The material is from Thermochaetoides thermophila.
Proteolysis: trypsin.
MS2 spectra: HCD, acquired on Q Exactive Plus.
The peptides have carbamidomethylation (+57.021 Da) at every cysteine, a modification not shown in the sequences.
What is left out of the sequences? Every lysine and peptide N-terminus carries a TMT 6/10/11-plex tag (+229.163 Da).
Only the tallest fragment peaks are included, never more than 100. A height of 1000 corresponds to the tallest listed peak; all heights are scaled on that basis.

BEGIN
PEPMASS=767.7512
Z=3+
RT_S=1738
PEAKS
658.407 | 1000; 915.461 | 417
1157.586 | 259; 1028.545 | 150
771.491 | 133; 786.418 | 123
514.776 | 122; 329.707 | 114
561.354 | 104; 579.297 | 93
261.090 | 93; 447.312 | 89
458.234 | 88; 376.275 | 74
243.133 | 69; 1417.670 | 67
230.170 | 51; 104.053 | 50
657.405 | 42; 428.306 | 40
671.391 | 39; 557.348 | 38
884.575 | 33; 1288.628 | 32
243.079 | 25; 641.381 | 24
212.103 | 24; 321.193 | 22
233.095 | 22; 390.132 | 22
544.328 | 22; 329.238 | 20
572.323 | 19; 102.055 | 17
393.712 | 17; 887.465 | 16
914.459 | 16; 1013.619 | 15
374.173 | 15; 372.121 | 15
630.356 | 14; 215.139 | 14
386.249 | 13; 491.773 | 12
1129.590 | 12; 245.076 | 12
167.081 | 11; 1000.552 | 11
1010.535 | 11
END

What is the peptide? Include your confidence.
VVENDELEMEIIPNAK, probability 99%

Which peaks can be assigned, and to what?
y4 = 658.407; b6 = 915.461; b8 = 1157.586; b7 = 1028.545; y5 = 771.491; b5 = 786.418; y4^2 = 329.707; y3 = 561.354; EM internal = 261.090; y2 = 447.312; y1 = 376.275; EL internal = 243.133; b10 = 1417.670; tag ion = 230.170; imm(M) = 104.053; b2 = 428.306; b4 = 671.391; b3 = 557.348; y6 = 884.575; b9 = 1288.628; EM-H2O internal = 243.079; y4-NH3 = 641.381; PN internal = 212.103; y4-NH3^2 = 321.193; EM-CO internal = 233.095; EME internal = 390.132; y3-NH3 = 544.328; b1 = 329.238; imm(E) = 102.055; a6 = 887.465; y7 = 1013.619; LEM internal = 374.173; EME-H2O internal = 372.121; EL-CO internal = 215.139; y5^2 = 386.249; a8 = 1129.590; DE internal = 245.076; a7 = 1000.552; b7-H2O = 1010.535

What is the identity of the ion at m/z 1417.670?
That's b10 at m/z 1417.670, in other words the first 10 residues (VVENDELEME), charge 1+.